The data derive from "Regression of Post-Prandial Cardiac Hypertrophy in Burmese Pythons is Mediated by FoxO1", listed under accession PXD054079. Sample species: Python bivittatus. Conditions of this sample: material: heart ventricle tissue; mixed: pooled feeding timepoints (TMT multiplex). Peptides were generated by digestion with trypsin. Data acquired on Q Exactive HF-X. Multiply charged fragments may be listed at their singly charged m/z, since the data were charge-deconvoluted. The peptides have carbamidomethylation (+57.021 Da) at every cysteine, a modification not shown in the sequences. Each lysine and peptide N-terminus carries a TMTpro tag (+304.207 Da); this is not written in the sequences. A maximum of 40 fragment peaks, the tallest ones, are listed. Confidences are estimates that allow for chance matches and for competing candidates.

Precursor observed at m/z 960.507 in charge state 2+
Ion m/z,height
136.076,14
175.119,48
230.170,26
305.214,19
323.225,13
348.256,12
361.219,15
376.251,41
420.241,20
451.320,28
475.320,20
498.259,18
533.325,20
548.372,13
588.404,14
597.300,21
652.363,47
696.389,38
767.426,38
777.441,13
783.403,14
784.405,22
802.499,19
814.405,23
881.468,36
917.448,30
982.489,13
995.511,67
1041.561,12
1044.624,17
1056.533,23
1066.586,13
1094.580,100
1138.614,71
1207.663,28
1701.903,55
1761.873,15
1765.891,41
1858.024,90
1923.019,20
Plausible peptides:
1) AFEMPPEEFSK	0.90
PTMs: only the fixed ones
Molecular formula: C76[13C]14H136N14[15N]4O25S
Theoretical neutral mass: 1918.9996 Da
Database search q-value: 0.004
Protein match: Dematin (DMTN, A0A9F5N100)
Precursor neutral mass: 1918.999 Da
Residues whose order the peaks leave open: F2-E3, P5-S10
Explained peaks: 305.214 whole tag | 348.256 a1 | 376.251 b1 | 451.320 y1 | 652.363 b3 | 783.403 b4